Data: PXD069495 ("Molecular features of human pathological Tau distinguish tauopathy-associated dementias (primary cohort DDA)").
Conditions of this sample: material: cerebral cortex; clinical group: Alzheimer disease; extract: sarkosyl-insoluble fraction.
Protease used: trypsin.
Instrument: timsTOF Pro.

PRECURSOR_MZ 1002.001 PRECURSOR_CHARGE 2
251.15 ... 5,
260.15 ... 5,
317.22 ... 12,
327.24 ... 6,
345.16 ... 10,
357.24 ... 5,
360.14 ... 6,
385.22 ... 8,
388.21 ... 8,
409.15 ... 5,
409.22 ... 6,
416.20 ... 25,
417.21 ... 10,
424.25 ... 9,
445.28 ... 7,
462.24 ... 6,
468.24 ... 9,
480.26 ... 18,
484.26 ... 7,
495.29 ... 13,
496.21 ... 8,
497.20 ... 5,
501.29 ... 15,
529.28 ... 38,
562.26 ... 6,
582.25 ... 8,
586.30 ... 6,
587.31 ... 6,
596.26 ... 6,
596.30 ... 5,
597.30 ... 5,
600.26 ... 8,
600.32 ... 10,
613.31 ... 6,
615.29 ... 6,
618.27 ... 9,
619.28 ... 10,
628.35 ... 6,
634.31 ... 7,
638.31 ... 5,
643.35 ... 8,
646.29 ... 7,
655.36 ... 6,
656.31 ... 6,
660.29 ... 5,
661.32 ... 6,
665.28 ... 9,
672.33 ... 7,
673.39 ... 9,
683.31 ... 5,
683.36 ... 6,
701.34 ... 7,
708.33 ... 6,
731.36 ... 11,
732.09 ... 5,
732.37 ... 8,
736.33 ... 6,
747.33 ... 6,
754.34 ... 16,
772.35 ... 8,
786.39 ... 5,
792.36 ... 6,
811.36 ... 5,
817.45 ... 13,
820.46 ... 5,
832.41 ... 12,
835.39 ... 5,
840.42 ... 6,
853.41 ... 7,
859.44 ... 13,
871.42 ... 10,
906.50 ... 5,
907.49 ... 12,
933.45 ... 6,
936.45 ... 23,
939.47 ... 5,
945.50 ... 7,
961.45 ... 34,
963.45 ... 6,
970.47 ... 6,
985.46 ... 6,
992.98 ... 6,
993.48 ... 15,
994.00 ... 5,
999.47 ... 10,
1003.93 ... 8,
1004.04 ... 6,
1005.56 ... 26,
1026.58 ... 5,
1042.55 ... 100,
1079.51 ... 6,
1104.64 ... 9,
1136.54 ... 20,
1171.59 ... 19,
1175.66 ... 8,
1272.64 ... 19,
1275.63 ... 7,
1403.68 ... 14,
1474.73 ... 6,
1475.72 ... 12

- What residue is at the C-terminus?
  That is lysine (K).

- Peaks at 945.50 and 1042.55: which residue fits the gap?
  Spacing 97.05 -> proline (P), residue mass 97.05.

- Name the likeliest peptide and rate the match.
  C[+71.0371]IGAIAMTEPGAGSDLQGIK (confidence 99%)

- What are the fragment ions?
  317.22 = y3; 445.28 = y4; 673.39 = y6; 817.45 = y8; 945.50 = y10; 1042.55 = y11; 1171.59 = y12; 586.30 = y12^2; 1272.64 = y13; 1403.68 = y14; 1474.73 = y15; 345.16 = b3; 416.20 = b4; 529.28 = b5; 600.32 = b6; 731.36 = b7; 832.41 = b8; 961.45 = b9; 260.15 = a2; 501.29 = a5; 933.45 = a9; 992.98 = prec-H2O^2; 993.48 = prec-NH3^2

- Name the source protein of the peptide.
  Long-chain specific acyl-CoA dehydrogenase, mitochondrial (ACADL, P28330), residues 166 to 185.

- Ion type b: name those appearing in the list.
  b3, b4, b5, b6, b7, b8 and b9.